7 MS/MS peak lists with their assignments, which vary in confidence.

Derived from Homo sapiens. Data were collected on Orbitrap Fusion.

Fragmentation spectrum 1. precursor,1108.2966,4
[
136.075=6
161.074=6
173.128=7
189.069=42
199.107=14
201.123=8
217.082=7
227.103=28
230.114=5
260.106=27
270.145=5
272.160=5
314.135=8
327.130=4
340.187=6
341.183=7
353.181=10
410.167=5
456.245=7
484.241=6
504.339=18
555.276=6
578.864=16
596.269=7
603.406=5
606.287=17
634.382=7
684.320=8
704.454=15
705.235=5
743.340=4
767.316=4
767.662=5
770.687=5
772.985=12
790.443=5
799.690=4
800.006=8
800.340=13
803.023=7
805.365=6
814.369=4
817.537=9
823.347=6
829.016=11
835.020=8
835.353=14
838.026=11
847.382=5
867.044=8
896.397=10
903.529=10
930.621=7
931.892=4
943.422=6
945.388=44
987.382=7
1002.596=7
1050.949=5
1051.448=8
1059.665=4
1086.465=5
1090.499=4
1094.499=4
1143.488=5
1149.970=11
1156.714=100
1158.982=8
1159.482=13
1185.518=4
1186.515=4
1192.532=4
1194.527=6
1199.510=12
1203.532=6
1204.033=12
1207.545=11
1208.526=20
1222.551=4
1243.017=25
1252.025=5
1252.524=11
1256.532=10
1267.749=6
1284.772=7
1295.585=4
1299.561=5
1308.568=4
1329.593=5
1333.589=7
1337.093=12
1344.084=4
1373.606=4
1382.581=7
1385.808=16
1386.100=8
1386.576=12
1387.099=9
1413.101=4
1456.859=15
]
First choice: DAR[Label:13C(6)15N(4)]PSS[Phospho]PADVASNSSHGYPNDTVSLASSIATQPELITVHIVK[Label:13C(6)15N(2)], 0.70; else DAR[Label:13C(6)15N(4)]PS[Phospho]SPADVASNSSHGYPNDTVSLASSIATQPELITVHIVK[Label:13C(6)15N(2)], 0.25
Localization is not certain.
Marked peaks under the best match: y4 at 504.339 | y5 at 603.406 | y6 at 704.454 | y7 at 817.537 | y8 at 930.621 | y9 at 1059.665 | y10 at 1156.714 | y10(2+) at 578.864 | y11 at 1284.772 | y12 at 1385.808 | y13 at 1456.859 | b3 at 353.181 | b9 at 987.382 | b10 at 1086.465 | b16(2+) at 835.353 | b18(2+) at 945.388 | b20(2+) at 1050.949 | b22(2+) at 1158.982 | b22(3+) at 772.985 | b23(2+) at 1208.526 | b24(2+) at 1252.025 | b24(3+) at 835.020 | b25(2+) at 1308.568 | b26(2+) at 1344.084 | b26(3+) at 896.397 | y11-NH3 at 1267.749 | y11-NH3(2+) at 634.382 | b6-H3PO4 at 606.287 | b22-H2O(2+) at 1149.970 | b23-H2O(2+) at 1199.510 | b25-H2O(2+) at 1299.561 | internal-TV-CO at 173.128 | internal-PE-CO at 199.107 | internal-TV at 201.123 | internal-DT at 217.082 | internal-PE at 227.103 | internal-TQ at 230.114 | internal-SLA at 272.160 | internal-PND at 327.130 | internal-PEL at 340.187 | Imm-Y at 136.075 | b20(2+) 13C at 1051.448 | b22(2+) 13C at 1159.482 | b24(2+) 13C at 1252.524

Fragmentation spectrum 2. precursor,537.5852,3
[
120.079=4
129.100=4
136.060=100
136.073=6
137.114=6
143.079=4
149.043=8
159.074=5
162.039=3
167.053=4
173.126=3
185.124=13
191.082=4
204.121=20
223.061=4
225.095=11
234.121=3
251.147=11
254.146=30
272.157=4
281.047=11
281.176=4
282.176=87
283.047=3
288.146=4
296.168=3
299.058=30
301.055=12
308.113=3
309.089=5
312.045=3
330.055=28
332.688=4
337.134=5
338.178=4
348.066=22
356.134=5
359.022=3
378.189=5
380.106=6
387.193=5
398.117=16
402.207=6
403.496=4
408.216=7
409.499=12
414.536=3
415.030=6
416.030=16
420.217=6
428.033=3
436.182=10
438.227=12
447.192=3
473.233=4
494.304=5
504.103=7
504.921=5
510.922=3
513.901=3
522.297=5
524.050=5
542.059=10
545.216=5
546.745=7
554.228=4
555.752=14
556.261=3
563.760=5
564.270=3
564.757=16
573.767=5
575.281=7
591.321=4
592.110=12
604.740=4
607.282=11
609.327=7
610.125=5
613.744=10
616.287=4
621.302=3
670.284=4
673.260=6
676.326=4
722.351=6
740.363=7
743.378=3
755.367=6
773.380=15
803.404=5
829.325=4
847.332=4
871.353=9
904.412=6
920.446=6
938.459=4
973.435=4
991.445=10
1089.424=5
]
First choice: ASLLHSMPTHSS[Phospho]PR[Label:13C(6)15N(4)], 0.90; else ASLLHSMPTHS[Phospho]SPR[Label:13C(6)15N(4)], 0.05
Localization is not certain.
Formula: C58[13C]6H106N17[15N]4O23PS
Marked peaks under the best match: y1 at 185.124 | y2 at 282.176 | y5 at 673.260 | y5(2+) at 337.134 | y7 at 871.353 | y7(2+) at 436.182 | y9 at 1089.424 | y9(2+) at 545.216 | y10(2+) at 613.744 | y11(2+) at 670.284 | y11(3+) at 447.192 | y13(3+) at 513.901 | b2 at 159.074 | b3 at 272.157 | b5 at 522.297 | b6 at 609.327 | b7 at 740.363 | b9 at 938.459 | y4-H3PO4 at 438.227 | y5-H3PO4 at 575.281 | y5-H3PO4(2+) at 288.146 | y6-H3PO4 at 676.326 | y7-H3PO4 at 773.380 | y7-H3PO4(2+) at 387.193 | y8-H3PO4 at 904.412 | y9-H3PO4 at 991.445 | y10-H3PO4(2+) at 564.757 | y10-H2O(2+) at 604.740 | y11-H3PO4(2+) at 621.302 | b3-H2O at 254.146 | b6-H2O at 591.321 | b7-H2O at 722.351 | b9-H2O at 920.446 | b12-H3PO4(2+) at 616.287 | a5 at 494.304 | precursor-H3PO4(3+) at 504.921 | internal-LHS at 338.178 | internal-HSM at 356.134

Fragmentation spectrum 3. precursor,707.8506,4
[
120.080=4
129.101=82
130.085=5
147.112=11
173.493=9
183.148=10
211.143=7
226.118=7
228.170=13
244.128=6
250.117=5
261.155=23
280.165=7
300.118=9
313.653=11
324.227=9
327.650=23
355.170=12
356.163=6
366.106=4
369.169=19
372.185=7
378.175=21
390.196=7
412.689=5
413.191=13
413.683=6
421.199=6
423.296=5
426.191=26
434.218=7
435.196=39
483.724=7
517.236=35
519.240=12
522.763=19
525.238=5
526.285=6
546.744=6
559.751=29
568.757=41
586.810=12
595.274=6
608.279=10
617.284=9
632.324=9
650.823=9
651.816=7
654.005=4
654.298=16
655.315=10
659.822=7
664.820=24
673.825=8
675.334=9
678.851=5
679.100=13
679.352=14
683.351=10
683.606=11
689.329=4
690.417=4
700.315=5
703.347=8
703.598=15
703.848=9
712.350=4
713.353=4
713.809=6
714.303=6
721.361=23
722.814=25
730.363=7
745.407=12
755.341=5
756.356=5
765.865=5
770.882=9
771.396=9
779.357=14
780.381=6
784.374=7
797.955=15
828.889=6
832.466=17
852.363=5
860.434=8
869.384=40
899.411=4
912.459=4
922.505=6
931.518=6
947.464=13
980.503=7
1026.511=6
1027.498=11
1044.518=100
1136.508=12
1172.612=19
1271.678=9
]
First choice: RTGSDHTNPTS[Phospho]PLLVKPSDLLEENK, 0.95
Formula: C117H195N34O45P
Marked peaks: y1 at 147.112 | y2 at 261.155 | y3 at 390.196 | y4 at 519.240 | y5 at 632.324 | y6 at 745.407 | y7 at 860.434 | y8 at 947.464 | y9 at 1044.518 | y9(2+) at 522.763 | y10 at 1172.612 | y10(2+) at 586.810 | y11 at 1271.678 | y14(2+) at 797.955 | y17(2+) at 980.503 | y17(3+) at 654.005 | b5 at 517.236 | b6 at 654.298 | b6(2+) at 327.650 | b7 at 755.341 | b7(2+) at 378.175 | b8 at 869.384 | b8(2+) at 435.196 | b9(2+) at 483.724 | b13(2+) at 722.814 | b14(2+) at 779.357 | b15(2+) at 828.889 | y1-H2O at 129.101 | y1-NH3 at 130.085 | y2-NH3 at 244.128 | y3-H2O at 372.185 | y9-H2O at 1026.511 | y9-NH3 at 1027.498 | y15-H3PO4(2+) at 832.466 | y17-H3PO4(2+) at 931.518 | b5-H2O(2+) at 250.117 | b7-H2O(2+) at 369.169 | b8-NH3 at 852.363 | b8-H2O(2+) at 426.191 | b10-H2O(2+) at 525.238 | b11-H3PO4 at 1136.508 | b11-H3PO4(2+) at 568.757 | b12-H3PO4(2+) at 617.284 | b13-H3PO4(2+) at 673.825 | b13-H2O(2+) at 713.809 | b13-NH3(2+) at 714.303 | b14-H3PO4(2+) at 730.363 | precursor-H3PO4(4+) at 683.351 | precursor-H2O(4+) at 703.347 | precursor-NH3(4+) at 703.598 | internal-PL-CO at 183.148 | internal-PL at 211.143 | internal-VK at 228.170 | internal-PSD at 300.118 | internal-PLL at 324.227 | internal-PTS[Phospho] at 366.106 | internal-PLLV at 423.296 | internal-PSDLL at 526.285 | internal-PTS[Phospho]PLL at 689.329 | precursor-H3PO4(4+) 13C at 683.606 | precursor-NH3(4+) 13C at 703.848 | b7 13C at 756.356

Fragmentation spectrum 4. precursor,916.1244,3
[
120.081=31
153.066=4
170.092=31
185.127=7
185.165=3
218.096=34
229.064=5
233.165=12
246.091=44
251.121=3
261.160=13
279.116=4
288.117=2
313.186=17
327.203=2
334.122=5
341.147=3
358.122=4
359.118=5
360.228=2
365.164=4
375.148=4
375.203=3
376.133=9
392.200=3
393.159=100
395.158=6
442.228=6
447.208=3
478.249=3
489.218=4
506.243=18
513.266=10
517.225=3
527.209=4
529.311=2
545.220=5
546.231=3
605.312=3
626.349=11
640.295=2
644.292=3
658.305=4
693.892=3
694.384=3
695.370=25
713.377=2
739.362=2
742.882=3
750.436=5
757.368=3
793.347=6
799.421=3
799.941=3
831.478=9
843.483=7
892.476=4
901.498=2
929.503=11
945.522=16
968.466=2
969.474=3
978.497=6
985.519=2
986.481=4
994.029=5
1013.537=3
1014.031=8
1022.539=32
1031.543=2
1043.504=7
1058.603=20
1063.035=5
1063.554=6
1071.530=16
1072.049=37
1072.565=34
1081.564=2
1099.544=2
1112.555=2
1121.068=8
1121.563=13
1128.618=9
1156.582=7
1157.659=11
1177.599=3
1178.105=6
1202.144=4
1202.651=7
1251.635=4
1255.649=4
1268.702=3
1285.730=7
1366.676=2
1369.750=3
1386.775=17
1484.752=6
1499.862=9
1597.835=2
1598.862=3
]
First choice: NMFLVGEGDSVITQVLNK[Label:13C(6)15N(2)]S[Phospho]LAEQR[Label:13C(6)15N(4)], 0.99
Formula: C102[13C]12H191N26[15N]6O41PS
Marked peaks: y1 at 185.127 | y2 at 313.186 | y3 at 442.228 | y4 at 513.266 | y5 at 626.349 | y6 at 793.347 | y8 at 1043.504 | y9 at 1156.582 | y10 at 1255.649 | y12 at 1484.752 | y12(2+) at 742.882 | y13 at 1597.835 | y13(2+) at 799.421 | y15(2+) at 892.476 | y17(2+) at 978.497 | y19(2+) at 1071.530 | y20(2+) at 1121.068 | y21(2+) at 1177.599 | b2 at 246.091 | b3 at 393.159 | b4 at 506.243 | b5 at 605.312 | y6-H3PO4 at 695.370 | y7-H3PO4 at 831.478 | y8-H3PO4 at 945.522 | y9-H3PO4 at 1058.603 | y11-H3PO4 at 1285.730 | y11-NH3 at 1366.676 | y12-H3PO4 at 1386.775 | y12-H3PO4(2+) at 693.892 | y13-H3PO4 at 1499.862 | y13-H3PO4(2+) at 750.436 | y15-H3PO4(2+) at 843.483 | y17-H3PO4(2+) at 929.503 | y18-H3PO4(2+) at 994.029 | y19-H3PO4(2+) at 1022.539 | y20-NH3(2+) at 1112.555 | y21-H3PO4(2+) at 1128.618 | y22-H3PO4(2+) at 1202.144 | b2-NH3 at 229.064 | b3-H2O at 375.148 | b3-NH3 at 376.133 | b4-NH3 at 489.218 | a2 at 218.096 | a3 at 365.164 | a4 at 478.249 | internal-FL-CO at 233.165 | internal-MF-CO at 251.121 | internal-FL at 261.160 | internal-MF at 279.116 | internal-VLN at 327.203 | internal-GEGD at 359.118 | internal-FLV at 360.228 | internal-MFL at 392.200 | Imm-F at 120.081 | y12-H3PO4(2+) 13C at 694.384 | y19(2+) 13C at 1072.049 | y19(2+) 13C2 at 1072.565 | y20(2+) 13C at 1121.563 | y21(2+) 13C at 1178.105 | y22-H3PO4(2+) 13C at 1202.651 | y13 13C at 1598.862

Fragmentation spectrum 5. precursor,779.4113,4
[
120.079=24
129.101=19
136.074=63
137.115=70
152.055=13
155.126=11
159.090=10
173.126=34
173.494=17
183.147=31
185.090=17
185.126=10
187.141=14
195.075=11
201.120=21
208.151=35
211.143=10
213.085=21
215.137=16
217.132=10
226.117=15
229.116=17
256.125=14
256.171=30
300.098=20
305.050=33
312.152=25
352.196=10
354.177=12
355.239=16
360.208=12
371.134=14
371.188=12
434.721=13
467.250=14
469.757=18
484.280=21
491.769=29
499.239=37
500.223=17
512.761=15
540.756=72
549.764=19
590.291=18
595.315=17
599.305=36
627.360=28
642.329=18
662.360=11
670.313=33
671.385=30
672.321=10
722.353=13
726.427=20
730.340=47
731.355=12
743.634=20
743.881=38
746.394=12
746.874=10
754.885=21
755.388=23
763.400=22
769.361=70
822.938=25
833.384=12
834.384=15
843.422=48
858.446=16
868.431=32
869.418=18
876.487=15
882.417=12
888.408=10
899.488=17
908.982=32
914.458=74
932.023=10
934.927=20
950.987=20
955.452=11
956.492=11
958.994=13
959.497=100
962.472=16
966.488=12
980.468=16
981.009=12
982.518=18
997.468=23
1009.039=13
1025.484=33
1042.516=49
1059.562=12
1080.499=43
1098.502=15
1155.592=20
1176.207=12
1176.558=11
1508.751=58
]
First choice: TS[Phospho]PK[Label:13C(6)15N(2)]PAVVETVTTAK[Label:13C(6)15N(2)]PQQIQALMDEVTK[Label:13C(6)15N(2)], 0.90; else T[Phospho]SPK[Label:13C(6)15N(2)]PAVVETVTTAK[Label:13C(6)15N(2)]PQQIQALMDEVTK[Label:13C(6)15N(2)], 0.05
Localization is not certain.
Formula: C113[13C]18H225N28[15N]6O47PS
Marked peaks under the best match: y1 at 155.126 | y2 at 256.171 | y3 at 355.239 | y4 at 484.280 | y5 at 599.305 | y6 at 730.340 | y7 at 843.422 | y8 at 914.458 | y9 at 1042.516 | y10 at 1155.592 | y11(2+) at 642.329 | y13 at 1508.751 | y13(2+) at 754.885 | y14(2+) at 822.938 | y15(2+) at 858.446 | y16(2+) at 908.982 | y17(2+) at 959.497 | y18(2+) at 1009.039 | y19(2+) at 1059.562 | b7 at 769.361 | b8 at 868.431 | b8(2+) at 434.721 | b9 at 997.468 | b9(2+) at 499.239 | b10 at 1098.502 | b10(2+) at 549.764 | y1-H2O at 137.115 | y2-NH3(2+) at 120.079 | y4-NH3 at 467.250 | y9-NH3 at 1025.484 | y9-H2O(2+) at 512.761 | y17-NH3(2+) at 950.987 | b7-H3PO4 at 671.385 | b9-H3PO4 at 899.488 | b10-H2O at 1080.499 | b10-H2O(2+) at 540.756 | b11-H2O(2+) at 590.291 | internal-TV-CO at 173.126 | internal-AL at 185.126 | internal-TV at 201.120 | internal-AK[Label:13C(6)15N(2)] at 208.151 | internal-PQ at 226.117 | internal-VE at 229.116 | internal-PQQ at 354.177 | internal-PQQIQ at 595.315 | y6 13C at 731.355 | y13(2+) 13C at 755.388

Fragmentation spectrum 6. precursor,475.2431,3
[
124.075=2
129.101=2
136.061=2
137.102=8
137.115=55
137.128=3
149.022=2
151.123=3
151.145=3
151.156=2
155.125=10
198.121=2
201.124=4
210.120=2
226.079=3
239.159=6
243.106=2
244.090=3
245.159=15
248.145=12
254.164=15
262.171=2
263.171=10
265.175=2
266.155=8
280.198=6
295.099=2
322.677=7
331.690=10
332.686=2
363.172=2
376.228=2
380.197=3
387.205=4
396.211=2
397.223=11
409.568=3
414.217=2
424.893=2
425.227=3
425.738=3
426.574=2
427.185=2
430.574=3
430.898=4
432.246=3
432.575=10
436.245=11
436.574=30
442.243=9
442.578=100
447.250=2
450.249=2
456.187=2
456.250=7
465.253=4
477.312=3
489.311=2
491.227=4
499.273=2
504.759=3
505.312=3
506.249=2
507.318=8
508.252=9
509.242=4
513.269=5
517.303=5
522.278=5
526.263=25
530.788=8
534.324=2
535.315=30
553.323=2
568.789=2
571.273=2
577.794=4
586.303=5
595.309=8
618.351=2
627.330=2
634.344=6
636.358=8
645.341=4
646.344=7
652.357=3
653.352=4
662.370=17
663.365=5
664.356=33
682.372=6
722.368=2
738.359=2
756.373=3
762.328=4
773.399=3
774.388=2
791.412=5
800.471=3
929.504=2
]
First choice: IR[Label:13C(6)15N(4)]S[Phospho]SVEK[Label:13C(6)15N(2)]ENQK[Label:13C(6)15N(2)], 0.55; else IR[Label:13C(6)15N(4)]SS[Phospho]VEK[Label:13C(6)15N(2)]ENQK[Label:13C(6)15N(2)], 0.40
Localization is not certain.
Marked peaks under the best match: y1 at 155.125 | y3 at 397.223 | y4 at 526.263 | y5 at 662.370 | y5(2+) at 331.690 | y6 at 791.412 | y6(2+) at 396.211 | b2 at 280.198 | b6 at 762.328 | y1-H2O at 137.115 | y2-H2O at 265.175 | y2-NH3 at 266.155 | y3-NH3 at 380.197 | y4-H2O at 508.252 | y4-NH3 at 509.242 | y5-NH3 at 645.341 | y6-H2O at 773.399 | y6-NH3 at 774.388 | y6-H2O(2+) at 387.205 | b2-NH3 at 263.171 | b4-H3PO4 at 436.245 | b5-H3PO4 at 535.315 | b6-H3PO4 at 664.356 | b7-H3PO4 at 800.471 | b8-H3PO4 at 929.504 | b8-H3PO4(2+) at 465.253 | b9-H3PO4(2+) at 522.278 | b10-H3PO4(2+) at 586.303 | precursor-H3PO4(3+) at 442.578 | internal-EN-H2O at 226.079 | internal-NQ at 243.106 | internal-EN at 244.090 | y5 13C at 663.365

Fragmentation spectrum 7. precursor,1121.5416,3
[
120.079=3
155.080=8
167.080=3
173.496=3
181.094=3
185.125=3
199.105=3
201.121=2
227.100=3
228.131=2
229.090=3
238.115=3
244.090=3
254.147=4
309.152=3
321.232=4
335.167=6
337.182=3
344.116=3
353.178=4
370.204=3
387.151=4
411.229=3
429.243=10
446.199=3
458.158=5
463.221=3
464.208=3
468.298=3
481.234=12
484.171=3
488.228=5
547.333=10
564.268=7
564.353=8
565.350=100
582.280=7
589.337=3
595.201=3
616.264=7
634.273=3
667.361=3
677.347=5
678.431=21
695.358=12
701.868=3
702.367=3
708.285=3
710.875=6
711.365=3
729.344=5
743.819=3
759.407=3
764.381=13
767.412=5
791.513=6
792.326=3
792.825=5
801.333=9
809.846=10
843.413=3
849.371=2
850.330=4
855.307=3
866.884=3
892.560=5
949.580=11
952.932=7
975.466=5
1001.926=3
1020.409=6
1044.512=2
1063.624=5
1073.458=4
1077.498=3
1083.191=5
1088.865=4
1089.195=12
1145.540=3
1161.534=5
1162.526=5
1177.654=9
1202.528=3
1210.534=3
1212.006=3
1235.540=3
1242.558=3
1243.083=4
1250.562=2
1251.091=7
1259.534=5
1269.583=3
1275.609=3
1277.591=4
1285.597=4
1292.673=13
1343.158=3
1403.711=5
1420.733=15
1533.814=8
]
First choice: PGPTQTLS[Phospho]PNGENNNDIIQDNNGTIIPFR[Label:13C(6)15N(4)]K[Label:13C(6)15N(2)], 0.99
Formula: C127[13C]12H223N36[15N]6O52P
Marked peaks: y2 at 321.232 | y3 at 468.298 | y4 at 565.350 | y5 at 678.431 | y6 at 791.513 | y7 at 892.560 | y8 at 949.580 | y9 at 1063.624 | y10 at 1177.654 | y10(2+) at 589.337 | y11 at 1292.673 | y12 at 1420.733 | y12(2+) at 710.875 | y13 at 1533.814 | y13(2+) at 767.412 | y22(2+) at 1251.091 | b2 at 155.080 | b4 at 353.178 | b5 at 481.234 | b6 at 582.280 | b7 at 695.358 | b10 at 1073.458 | b12 at 1259.534 | y4-H2O at 547.333 | y12-NH3 at 1403.711 | y12-H2O(2+) at 701.868 | y12-NH3(2+) at 702.367 | y23-H3PO4(2+) at 1285.597 | b4-H2O at 335.167 | b5-H2O at 463.221 | b5-NH3 at 464.208 | b6-H2O at 564.268 | b7-H2O at 677.347 | b8-H3PO4 at 764.381 | b10-H3PO4 at 975.466 | b12-H3PO4 at 1161.534 | a7 at 667.361 | precursor-H3PO4(3+) at 1088.865 | internal-PT-H2O at 181.094 | internal-PT at 199.105 | internal-NN at 229.090 | internal-EN at 244.090 | internal-NND at 344.116 | internal-NNGT at 387.151 | internal-PFR[Label:13C(6)15N(4)] at 411.229 | internal-NNND at 458.158 | internal-PTQTLS[Phospho] at 708.285 | Imm-F at 120.079 | y12(2+) 13C at 711.365 | precursor-H3PO4(3+) 13C at 1089.195 | b12-H3PO4 13C at 1162.526